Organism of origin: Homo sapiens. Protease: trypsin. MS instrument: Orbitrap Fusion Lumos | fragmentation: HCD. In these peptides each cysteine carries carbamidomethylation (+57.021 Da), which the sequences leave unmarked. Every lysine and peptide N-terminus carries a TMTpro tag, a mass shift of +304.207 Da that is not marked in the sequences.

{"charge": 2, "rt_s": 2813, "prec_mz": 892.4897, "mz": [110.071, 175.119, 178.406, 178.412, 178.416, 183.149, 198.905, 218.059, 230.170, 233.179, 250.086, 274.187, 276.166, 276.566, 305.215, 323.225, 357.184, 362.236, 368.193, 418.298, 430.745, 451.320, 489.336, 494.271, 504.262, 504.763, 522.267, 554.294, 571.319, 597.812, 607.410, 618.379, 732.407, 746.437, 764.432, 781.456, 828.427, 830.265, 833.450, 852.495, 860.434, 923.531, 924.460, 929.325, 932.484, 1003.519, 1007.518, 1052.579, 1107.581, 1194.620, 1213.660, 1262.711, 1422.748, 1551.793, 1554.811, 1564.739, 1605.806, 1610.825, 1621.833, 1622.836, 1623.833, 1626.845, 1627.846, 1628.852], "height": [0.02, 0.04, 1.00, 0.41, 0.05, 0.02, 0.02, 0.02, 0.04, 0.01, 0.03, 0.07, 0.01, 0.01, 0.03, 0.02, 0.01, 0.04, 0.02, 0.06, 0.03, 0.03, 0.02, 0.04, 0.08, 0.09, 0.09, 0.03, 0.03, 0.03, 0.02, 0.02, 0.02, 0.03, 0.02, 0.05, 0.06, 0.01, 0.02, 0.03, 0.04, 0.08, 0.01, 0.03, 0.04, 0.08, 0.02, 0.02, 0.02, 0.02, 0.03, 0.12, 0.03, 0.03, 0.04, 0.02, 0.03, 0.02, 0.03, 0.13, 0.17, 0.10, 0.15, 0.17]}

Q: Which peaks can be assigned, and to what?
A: y1 +R (175.119) | y2 +V (274.187) | y5 +PAE (571.319) | y7 +PL (781.456) | y8 +A (852.495) | y9 +A (923.531) | y10 +E (1052.579) | y12 +PL (1262.711) | y13 +C (1422.748) | b1 +G (362.236) | b2 +C (522.267) | b4 +PL (732.407) | b6 +EA (932.484) | b7 +A (1003.519) | b9 +PL (1213.660) | y5-NH3 (554.294) | y7-NH3 (764.432) | b2-H2O (504.262) | a2 (494.271) | intact tag (305.215)

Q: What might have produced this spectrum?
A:
1. GCPLEAAPLPAEVR: 99%